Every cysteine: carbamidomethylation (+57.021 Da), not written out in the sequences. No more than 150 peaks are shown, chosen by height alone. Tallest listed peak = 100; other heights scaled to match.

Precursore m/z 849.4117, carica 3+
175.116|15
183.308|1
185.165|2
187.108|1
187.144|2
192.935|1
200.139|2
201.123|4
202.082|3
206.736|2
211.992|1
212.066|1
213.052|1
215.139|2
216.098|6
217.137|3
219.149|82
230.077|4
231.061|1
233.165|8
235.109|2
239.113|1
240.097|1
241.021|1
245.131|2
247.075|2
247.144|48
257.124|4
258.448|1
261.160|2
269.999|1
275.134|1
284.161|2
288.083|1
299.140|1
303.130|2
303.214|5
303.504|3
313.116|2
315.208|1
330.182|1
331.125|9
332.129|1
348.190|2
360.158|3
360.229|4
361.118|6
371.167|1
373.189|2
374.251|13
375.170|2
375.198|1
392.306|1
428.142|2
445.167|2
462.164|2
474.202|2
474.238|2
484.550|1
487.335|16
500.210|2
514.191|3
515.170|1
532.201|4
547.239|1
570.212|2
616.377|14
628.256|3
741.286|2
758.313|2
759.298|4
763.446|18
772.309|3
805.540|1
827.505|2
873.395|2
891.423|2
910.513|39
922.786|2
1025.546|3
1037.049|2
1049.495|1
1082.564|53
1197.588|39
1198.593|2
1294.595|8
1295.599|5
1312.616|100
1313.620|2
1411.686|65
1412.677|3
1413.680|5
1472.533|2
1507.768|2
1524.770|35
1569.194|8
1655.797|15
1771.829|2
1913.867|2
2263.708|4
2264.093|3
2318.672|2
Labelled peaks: 1312.616 y11 | 219.149 a2 | 1411.686 y12 | 1082.564 y9 | 247.144 b2 | 1197.588 y10 | 910.513 y7 | 1524.770 y13 | 763.446 y6 | 487.335 y4 | 175.116 y1 | 1655.797 y14 | 616.377 y5 | 374.251 y3 | 331.125 int. TND | 1294.595 y11-H2O | 233.165 int. FL-CO | 216.098 int. NT | 361.118 int. NDM | 303.214 y2 | 1295.599 y11-H2O iso1 | 230.077 int. ND | 360.229 b3 | 201.123 int. LS | 1025.546 y8 | 360.158 int. DML | 202.082 int. SN | 217.137 int. ML-CO | 261.160 int. FL | 445.167 int. NTND | 200.139 int. AK | 474.202 int. NDML | 1313.620 y11 iso1 | 303.130 int. SNT | 245.131 int. ML | 891.423 b8 | 348.190 int. FLS | 462.164 int. TNDM | 1198.593 y10 iso1 | 247.075 int. DM | 313.116 int. TND-H2O | 231.061 int. DD | 288.083 int. DDG | 330.182 int. FLS-H2O | 332.129 int. TND iso1
Peptide: VFLSNTNDMLVDDGDFFEIAKR - 99%
Chemical formula: C113H172N28O37S
Theoretical neutral mass: 2545.2159 Da
Bonds covered: 16 of 21
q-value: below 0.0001
Source protein: dihydropyrimidinase (G4VES1)
Location: 172-193
Taxon: Schistosoma mansoni
Residues the ladder does not order: V1-F2, S4-D8

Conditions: Source species: Schistosoma mansoni. Experimental condition: material: esophageal fragment; time: adult, 45 days after mouse infection. Proteolysis was carried out with trypsin.